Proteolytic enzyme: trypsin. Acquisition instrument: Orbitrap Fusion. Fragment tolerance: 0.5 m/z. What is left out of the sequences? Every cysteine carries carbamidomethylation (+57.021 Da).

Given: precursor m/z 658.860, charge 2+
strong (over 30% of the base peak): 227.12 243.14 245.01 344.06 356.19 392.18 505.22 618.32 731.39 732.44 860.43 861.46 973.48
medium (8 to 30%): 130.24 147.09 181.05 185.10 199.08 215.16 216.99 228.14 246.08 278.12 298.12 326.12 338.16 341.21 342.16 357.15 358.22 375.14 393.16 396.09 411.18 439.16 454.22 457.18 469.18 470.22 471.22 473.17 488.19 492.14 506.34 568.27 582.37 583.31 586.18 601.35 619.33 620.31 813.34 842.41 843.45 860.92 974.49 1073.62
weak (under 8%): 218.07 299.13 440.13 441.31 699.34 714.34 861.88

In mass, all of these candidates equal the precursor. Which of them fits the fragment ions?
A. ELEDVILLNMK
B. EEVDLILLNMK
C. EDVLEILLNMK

C. Matched b and y ions per candidate: 10 for A, 10 for B and 13 for C.

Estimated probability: 99%
Assigned peaks:
ion	m/z
y(1)	147.09
a(2)	216.99
b(2)	245.01
y(2)	278.12
b(3)-H2O	326.12
b(3)	344.06
y(3)-NH3	375.14
y(3)	392.18
y(3) M+1	393.16
b(4)-H2O	439.16
b(4)	457.18
y(4)-NH3	488.19
y(4)	505.22
y(4) M+1	506.34
b(5)-H2O	568.27
b(5)	586.18
y(5)	618.32
y(5) M+1	619.33
b(6)	699.34
y(6)-NH3	714.34
y(6)	731.39
y(6) M+1	732.44
y(7)-H2O	842.41
y(7)	860.43
y(8)	973.48
y(8) M+1	974.49